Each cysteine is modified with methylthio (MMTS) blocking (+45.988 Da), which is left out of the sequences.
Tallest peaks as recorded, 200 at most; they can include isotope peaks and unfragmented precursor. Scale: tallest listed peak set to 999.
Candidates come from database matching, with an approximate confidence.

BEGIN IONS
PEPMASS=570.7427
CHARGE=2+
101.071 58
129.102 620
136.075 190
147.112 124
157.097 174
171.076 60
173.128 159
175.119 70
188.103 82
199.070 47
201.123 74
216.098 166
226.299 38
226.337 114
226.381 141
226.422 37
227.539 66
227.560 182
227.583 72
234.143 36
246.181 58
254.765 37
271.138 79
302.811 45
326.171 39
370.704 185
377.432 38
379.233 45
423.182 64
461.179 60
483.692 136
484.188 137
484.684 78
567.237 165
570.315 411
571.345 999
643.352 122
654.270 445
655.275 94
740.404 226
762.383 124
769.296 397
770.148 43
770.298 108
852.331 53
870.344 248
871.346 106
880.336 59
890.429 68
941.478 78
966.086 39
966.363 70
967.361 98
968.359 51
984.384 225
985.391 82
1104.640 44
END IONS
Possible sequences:
#1 GVNTDSGSVCR [firm]
Mods: only the fixed ones
Precursor mass error: +0.8 ppm
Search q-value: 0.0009
Species: Homo sapiens
Measured neutral mass: 1139.471 Da
Marked peaks: a2 = 129.102 | y6 = 654.270 | y7 = 769.296 | y8 = 870.344 | y9 = 984.384 | b2 = 157.097 | NT internal = 216.098 | y5 = 567.237 | y9-NH3++ = 484.188 | y9-H2O++ = 483.692 | y7 M+1 = 770.298 | y8 M+1 = 871.346 | y9-NH3 = 967.361 | y6 M+1 = 655.275 | y9 M+1 = 985.391 | NT-CO internal = 188.103 | b3 = 271.138 | b10 = 966.363 | y1 = 175.119 | y3 = 423.182 | y8-H2O = 852.331 | y9-NH3 M+1 = 968.359

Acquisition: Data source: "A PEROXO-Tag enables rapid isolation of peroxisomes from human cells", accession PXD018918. Biological source: Homo sapiens. Experimental condition: strain: HEK293T; material: whole-cell lysate; extract: none (whole-cell digest); pool: Control-PEROXO and HA-PEROXO cells combined, high pH fractionated. For digestion, trypsin was used. The measurements were made on Q Exactive HF-X.